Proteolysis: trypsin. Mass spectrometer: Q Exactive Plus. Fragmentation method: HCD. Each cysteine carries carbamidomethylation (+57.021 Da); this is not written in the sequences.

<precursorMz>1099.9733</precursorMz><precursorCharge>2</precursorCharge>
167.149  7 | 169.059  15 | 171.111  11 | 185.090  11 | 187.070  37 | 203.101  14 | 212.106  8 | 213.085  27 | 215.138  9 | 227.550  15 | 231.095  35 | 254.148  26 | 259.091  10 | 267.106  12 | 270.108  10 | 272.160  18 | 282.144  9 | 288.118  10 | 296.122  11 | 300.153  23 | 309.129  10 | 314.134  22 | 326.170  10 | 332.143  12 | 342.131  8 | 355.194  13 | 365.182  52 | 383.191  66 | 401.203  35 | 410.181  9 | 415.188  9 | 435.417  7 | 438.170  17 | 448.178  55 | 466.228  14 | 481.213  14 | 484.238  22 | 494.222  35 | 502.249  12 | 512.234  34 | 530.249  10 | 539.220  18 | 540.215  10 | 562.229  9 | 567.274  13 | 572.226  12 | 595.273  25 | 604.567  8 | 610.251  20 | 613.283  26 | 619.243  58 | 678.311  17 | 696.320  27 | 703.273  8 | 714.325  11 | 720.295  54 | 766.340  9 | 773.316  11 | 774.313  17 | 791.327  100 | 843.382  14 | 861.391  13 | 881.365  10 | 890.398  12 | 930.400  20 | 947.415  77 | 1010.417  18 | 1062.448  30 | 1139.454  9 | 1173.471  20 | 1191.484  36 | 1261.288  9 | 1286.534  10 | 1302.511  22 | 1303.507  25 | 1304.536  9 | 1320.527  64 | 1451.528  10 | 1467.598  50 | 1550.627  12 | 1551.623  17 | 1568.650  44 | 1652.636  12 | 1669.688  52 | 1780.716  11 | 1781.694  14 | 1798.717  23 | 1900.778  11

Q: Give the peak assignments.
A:
  169.059 b2-H2O
  171.111 internal GL
  185.090 internal TT-H2O
  187.070 b2
  203.101 internal TT
  213.085 internal TE-H2O
  215.138 internal LT
  231.095 internal TE
  259.091 internal EE
  267.106 internal HE
  272.160 a3
  282.144 b3-H2O
  300.153 b3
  309.129 internal GNH
  314.134 internal TET-H2O
  332.143 internal TET
  383.191 b4-H2O
  401.203 b4
  438.170 internal GNHE
  448.178 y3
  502.249 a5
  512.234 b5-H2O
  530.249 b5
  562.229 y4
  613.283 b6-H2O
  619.243 y5
  703.273 y6-NH3
  714.325 b7-H2O
  720.295 y6
  773.316 y7-H2O
  774.313 y7-NH3
  791.327 y7
  861.391 b8-H2O
  890.398 y8
  930.400 y9-NH3
  947.415 y9
  1062.448 y10
  1173.471 y11-H2O
  1191.484 y11
  1302.511 y12-H2O
  1303.507 y12-NH3
  1320.527 y12
  1467.598 y13
  1550.627 y14-H2O
  1551.623 y14-NH3
  1568.650 y14
  1652.636 y15-NH3
  1669.688 y15
  1780.716 y16-H2O
  1781.694 y16-NH3
  1798.717 y16

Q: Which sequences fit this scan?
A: EGLTETTFEEDGVATGNHEY, 99%